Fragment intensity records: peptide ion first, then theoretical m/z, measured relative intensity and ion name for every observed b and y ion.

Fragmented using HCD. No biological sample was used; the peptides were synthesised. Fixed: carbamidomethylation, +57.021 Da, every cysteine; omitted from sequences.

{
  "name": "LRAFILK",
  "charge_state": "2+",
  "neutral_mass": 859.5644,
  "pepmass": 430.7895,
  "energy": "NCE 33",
  "peakList": {"147.11": [48, "y1"], "260.20": [18, "y2"], "270.19": [4, "b2"], "341.23": [4, "b3"], "373.28": [3, "y3"], "488.30": [56, "b4"], "591.39": [2, "y5"], "601.38": [100, "b5"], "714.47": [35, "b6"]}
}

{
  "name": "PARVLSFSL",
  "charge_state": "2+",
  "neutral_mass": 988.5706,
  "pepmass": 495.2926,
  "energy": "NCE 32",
  "peakList": {"132.10": [57, "y1"], "169.10": [2, "b2"], "219.13": [91, "y2"], "269.18": [5, "b5 2+"], "312.70": [15, "b6 2+"], "325.20": [11, "b3"], "366.20": [3, "y3"], "386.23": [6, "b7 2+"], "424.27": [9, "b4"], "429.75": [13, "b8 2+"], "537.35": [30, "b5"], "624.38": [74, "b6"], "771.45": [100, "b7"], "821.49": [5, "y7"], "858.48": [48, "b8"], "892.53": [9, "y8"]}
}

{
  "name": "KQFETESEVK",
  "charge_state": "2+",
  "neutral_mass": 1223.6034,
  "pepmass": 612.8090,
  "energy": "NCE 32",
  "peakList": {"147.11": [55, "y1"], "246.18": [48, "y2"], "257.16": [16, "b2"], "375.22": [7, "y3"], "404.23": [9, "b3"], "462.26": [26, "y4"], "490.22": [1, "b8 2+"], "533.27": [6, "b4"], "539.76": [17, "b9 2+"], "548.76": [4, "y9 2+"], "591.30": [12, "y5"], "634.32": [4, "b5"], "692.35": [27, "y6"], "763.36": [15, "b6"], "821.39": [24, "y7"], "850.39": [11, "b7"], "968.46": [100, "y8"], "979.44": [44, "b8"], "1078.51": [29, "b9"], "1096.52": [38, "y9"]}
}

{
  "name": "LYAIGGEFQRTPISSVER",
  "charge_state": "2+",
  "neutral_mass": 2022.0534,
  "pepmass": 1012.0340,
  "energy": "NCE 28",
  "peakList": {"175.12": [100, "y1"], "277.15": [31, "b2"], "304.16": [7, "y2"], "348.19": [56, "b3"], "403.23": [6, "y3"], "490.26": [7, "y4"], "577.29": [18, "y5"], "660.36": [49, "y11 2+"], "724.88": [8, "y12 2+"], "753.39": [6, "y13 2+"], "781.90": [13, "y14 2+"], "787.43": [37, "y7"], "838.44": [12, "y15 2+"], "873.96": [12, "y16 2+"], "888.48": [32, "y8"], "979.49": [7, "b9"], "1135.59": [21, "b10"], "1236.64": [20, "b11"], "1446.77": [12, "b13"], "1533.81": [7, "b14"], "1848.95": [46, "b17"]}
}

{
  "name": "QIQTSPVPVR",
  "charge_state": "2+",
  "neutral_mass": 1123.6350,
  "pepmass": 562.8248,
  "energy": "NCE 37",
  "peakList": {"175.12": [34, "y1"], "242.15": [17, "b2"], "274.19": [3, "y2"], "284.18": [3, "y5 2+"], "370.21": [5, "b3"], "371.24": [57, "y3"], "470.31": [7, "y4"], "567.36": [100, "y5"], "654.39": [58, "y6"], "755.44": [81, "y7"], "883.50": [100, "y8"], "996.58": [6, "y9"]}
}

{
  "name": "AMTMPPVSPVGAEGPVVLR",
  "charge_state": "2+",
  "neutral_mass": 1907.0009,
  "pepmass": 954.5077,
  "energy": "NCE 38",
  "peakList": {"175.12": [28, "y1"], "203.08": [39, "b2"], "288.20": [4, "y2"], "304.13": [56, "b3"], "547.32": [13, "y11 2+"], "583.39": [4, "y5"], "590.84": [6, "y12 2+"], "640.41": [51, "y6"], "688.90": [12, "y14 2+"], "737.42": [100, "y15 2+"], "769.46": [11, "y7"], "840.49": [4, "y8"], "897.52": [38, "y9"], "996.58": [11, "y10"], "1093.64": [95, "y11"], "1180.67": [59, "y12"], "1279.74": [20, "y13"], "1376.79": [49, "y14"], "1473.84": [56, "y15"]}
}

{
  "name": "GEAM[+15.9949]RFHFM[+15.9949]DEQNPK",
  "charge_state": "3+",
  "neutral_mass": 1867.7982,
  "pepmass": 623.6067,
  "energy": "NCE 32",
  "peakList": {"147.11": [20, "y1"], "187.07": [47, "b2"], "244.17": [100, "y2"], "258.11": [10, "b3"], "358.21": [17, "y3"], "423.19": [50, "b7 2+"], "486.27": [17, "y4"], "496.72": [30, "b8 2+"], "512.72": [20, "y8 2+"], "561.24": [3, "b5"], "570.24": [10, "b9 2+"], "615.31": [27, "y5"], "627.76": [33, "b10 2+"], "654.79": [3, "y10 2+"], "692.28": [30, "b11 2+"], "708.31": [13, "b6"], "730.34": [50, "y6"], "732.84": [10, "y11 2+"], "756.31": [27, "b12 2+"], "806.36": [10, "y12 2+"], "841.87": [17, "y13 2+"], "845.37": [47, "b7"], "877.37": [27, "y7"], "992.44": [3, "b8"], "1024.44": [17, "y8"]}
}

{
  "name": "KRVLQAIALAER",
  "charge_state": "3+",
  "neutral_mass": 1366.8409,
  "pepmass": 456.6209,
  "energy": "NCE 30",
  "peakList": {"175.12": [19, "y1"], "244.65": [3, "y4 2+"], "249.18": [1, "b4 2+"], "285.20": [1, "b2"], "304.16": [4, "y2"], "313.21": [2, "b5 2+"], "336.71": [1, "y6 2+"], "348.73": [21, "b6 2+"], "375.20": [30, "y3"], "405.27": [8, "b7 2+"], "440.79": [4, "b8 2+"], "488.28": [41, "y4"], "497.36": [3, "b4"], "559.32": [100, "y5"], "625.41": [9, "b5"], "672.40": [15, "y6"], "696.45": [30, "b6"], "743.44": [11, "y7"], "809.54": [4, "b7"], "880.57": [3, "b8"]}
}

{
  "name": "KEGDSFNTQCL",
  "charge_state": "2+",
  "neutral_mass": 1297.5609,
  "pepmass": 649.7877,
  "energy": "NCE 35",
  "peakList": {"132.10": [14, "y1"], "258.14": [5, "b2"], "292.13": [100, "y2"], "315.17": [3, "b3"], "389.67": [3, "b7 2+"], "420.19": [5, "y3"], "430.19": [16, "b4"], "440.20": [18, "b8 2+"], "517.23": [13, "b5"], "584.24": [5, "b10 2+"], "664.29": [27, "b6"], "778.34": [31, "b7"], "879.38": [13, "b8"], "1007.44": [19, "b9"], "1167.47": [2, "b10"]}
}

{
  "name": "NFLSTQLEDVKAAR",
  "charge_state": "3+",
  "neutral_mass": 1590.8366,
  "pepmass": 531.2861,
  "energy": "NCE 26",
  "peakList": {"175.12": [1, "y1"], "246.16": [1, "y2"], "262.12": [28, "b2"], "272.68": [3, "y5 2+"], "317.19": [3, "y3"], "330.20": [2, "y6 2+"], "375.20": [17, "b3"], "394.72": [2, "y7 2+"], "445.29": [3, "y4"], "451.26": [5, "y8 2+"], "462.23": [1, "b4"], "515.29": [10, "y9 2+"], "544.36": [3, "y5"], "565.81": [22, "y10 2+"], "609.33": [93, "y11 2+"], "659.38": [4, "y6"], "665.87": [100, "y12 2+"], "739.40": [4, "y13 2+"], "788.43": [7, "y7"], "901.51": [5, "y8"], "1029.57": [1, "y9"]}
}